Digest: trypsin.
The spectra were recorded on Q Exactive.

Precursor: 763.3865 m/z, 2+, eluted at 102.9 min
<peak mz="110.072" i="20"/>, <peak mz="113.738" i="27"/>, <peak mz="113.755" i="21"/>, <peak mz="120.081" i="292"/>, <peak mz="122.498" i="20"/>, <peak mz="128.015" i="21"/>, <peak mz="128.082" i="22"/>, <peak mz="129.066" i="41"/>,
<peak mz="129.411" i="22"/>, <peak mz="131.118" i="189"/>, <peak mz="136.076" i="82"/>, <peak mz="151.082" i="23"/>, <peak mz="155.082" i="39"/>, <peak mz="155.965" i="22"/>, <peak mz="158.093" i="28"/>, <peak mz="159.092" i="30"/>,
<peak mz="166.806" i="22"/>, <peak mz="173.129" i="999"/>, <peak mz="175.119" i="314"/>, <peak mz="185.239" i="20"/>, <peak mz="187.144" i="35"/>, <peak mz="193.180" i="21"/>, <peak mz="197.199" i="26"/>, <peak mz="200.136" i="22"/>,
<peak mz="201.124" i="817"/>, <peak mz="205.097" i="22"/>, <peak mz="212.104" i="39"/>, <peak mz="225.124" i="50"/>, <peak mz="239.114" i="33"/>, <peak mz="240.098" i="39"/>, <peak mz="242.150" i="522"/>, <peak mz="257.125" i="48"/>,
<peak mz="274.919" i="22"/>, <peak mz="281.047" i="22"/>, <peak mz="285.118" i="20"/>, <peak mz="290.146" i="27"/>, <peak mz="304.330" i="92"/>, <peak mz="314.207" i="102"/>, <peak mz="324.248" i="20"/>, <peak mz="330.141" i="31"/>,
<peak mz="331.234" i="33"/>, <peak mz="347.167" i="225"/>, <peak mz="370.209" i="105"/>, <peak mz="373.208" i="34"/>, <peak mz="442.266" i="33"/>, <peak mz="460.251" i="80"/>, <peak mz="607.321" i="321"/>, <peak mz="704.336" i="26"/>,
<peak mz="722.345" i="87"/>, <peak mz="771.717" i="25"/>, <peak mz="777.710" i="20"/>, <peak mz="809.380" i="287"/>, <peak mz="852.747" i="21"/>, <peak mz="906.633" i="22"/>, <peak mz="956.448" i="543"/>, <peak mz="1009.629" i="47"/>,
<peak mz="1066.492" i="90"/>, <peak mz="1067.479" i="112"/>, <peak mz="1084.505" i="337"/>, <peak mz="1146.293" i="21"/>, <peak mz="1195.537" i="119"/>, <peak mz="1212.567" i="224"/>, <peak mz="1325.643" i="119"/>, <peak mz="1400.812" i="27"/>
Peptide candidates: {"SILQQFSDFLGDR": "high"}
Mods: none | Theoretical neutral mass: 1524.7573 Da | Precursor mass error: +0.8 ppm | Intensity explained: 81% | Backbone bonds with an ion: 11 of 12 | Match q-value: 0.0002 | Residues whose order the peaks leave open: S1-I2
Peak identities:
120.08: imm(F)
158.09: y1-17
173.13: a2
175.12: y1
201.12: b2
242.15: internal LQ
257.13: internal QQ
290.15: y2
314.21: b3
330.14: y3-17
347.17: y3
370.21: internal LQQ
442.27: b4
460.25: y4
607.32: y5
704.34: y6-18
722.35: y6
809.38: y7
956.45: y8
1066.49: y9-18
1067.48: y9-17
1084.51: y9
1195.54: y10-17
1212.57: y10
1325.64: y11